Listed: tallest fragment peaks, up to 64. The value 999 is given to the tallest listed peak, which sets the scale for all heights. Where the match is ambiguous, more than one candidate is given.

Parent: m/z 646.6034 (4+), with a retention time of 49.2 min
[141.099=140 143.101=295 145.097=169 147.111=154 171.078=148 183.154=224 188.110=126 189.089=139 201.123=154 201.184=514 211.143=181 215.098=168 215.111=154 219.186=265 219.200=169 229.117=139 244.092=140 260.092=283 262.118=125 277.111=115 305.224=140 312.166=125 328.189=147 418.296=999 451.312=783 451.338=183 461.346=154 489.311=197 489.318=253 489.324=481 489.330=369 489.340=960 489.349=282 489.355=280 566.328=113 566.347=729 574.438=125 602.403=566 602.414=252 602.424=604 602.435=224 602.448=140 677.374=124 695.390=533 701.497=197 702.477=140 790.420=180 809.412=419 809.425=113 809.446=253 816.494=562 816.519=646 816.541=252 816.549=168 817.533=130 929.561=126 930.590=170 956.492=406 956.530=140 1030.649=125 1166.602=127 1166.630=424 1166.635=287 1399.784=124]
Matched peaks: 328.189 (int. IVD), 418.296 (b1), 451.312 (y1), 461.346 (a2), 489.330 (b2), 566.347 (y2), 602.414 (b3), 677.374 (y3-H2O), 695.390 (y3), 701.497 (b4), 809.425 (y4), 816.519 (b5), 956.492 (y5), 1030.649 (b7), 1166.635 (y7), 1399.784 (b11-H2O)
Proposed peptides:
- (+304.21)-LAIVDLTSGDQPLFNEDK(+304.21) - 0.99
Modifications: an iTRAQ 8-plex tag on the N-terminus and an iTRAQ 8-plex tag on K18
Chemical formula: C101[13C]14H187N27[15N]2O37
Theoretical neutral mass: 2582.4053 Da
Error: -8.0 ppm
Observed mass: 2582.384 Da

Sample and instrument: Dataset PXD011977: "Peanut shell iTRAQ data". The origin of the sample is Arachis hypogaea. Recorded for this sample: run type: fraction series; material: shell; extract: high-pH reversed-phase peptide fraction; itraq channels: mixed treatment conditions. Digestion: trypsin. Measured on TripleTOF 5600.